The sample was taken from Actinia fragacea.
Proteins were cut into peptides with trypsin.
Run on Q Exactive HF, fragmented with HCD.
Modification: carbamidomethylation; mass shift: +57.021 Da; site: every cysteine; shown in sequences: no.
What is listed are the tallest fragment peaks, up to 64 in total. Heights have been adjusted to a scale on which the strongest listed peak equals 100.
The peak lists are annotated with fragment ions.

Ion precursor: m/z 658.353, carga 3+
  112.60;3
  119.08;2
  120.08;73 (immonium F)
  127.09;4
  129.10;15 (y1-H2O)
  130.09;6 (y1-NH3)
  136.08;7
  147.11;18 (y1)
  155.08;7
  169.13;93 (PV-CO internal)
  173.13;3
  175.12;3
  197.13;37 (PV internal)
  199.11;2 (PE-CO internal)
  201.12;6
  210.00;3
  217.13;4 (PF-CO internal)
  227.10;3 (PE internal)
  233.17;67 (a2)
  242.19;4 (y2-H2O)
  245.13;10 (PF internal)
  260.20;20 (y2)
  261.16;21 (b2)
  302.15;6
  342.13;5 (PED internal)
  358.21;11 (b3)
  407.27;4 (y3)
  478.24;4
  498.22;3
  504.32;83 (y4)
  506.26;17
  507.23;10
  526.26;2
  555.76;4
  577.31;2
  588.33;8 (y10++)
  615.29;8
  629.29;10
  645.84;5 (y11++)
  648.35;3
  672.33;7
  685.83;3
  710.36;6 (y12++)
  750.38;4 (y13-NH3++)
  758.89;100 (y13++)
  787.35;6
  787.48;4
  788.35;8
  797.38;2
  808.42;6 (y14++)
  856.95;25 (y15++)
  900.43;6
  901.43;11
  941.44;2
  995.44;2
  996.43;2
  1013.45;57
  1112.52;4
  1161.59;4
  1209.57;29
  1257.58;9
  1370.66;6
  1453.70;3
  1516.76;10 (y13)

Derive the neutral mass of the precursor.
1972.037 Da, calculated as (m/z − 1.00728) × 3.

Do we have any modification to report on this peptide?
No reportable modification.

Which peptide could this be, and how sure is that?
FLPVPEDGRIETDPFLK
Match probability: 99%

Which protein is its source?
Glycolipid transfer protein-like (LOC116305754, A0A6P8IWT3, Actinia tenebrosa), residues 11 to 27.

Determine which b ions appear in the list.
b2 and b3.

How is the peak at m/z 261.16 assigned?
The ion b2 gives the peak at m/z 261.16; it corresponds to the first 2 residues (FL), charge 1+.

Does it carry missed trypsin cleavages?
1: after R9.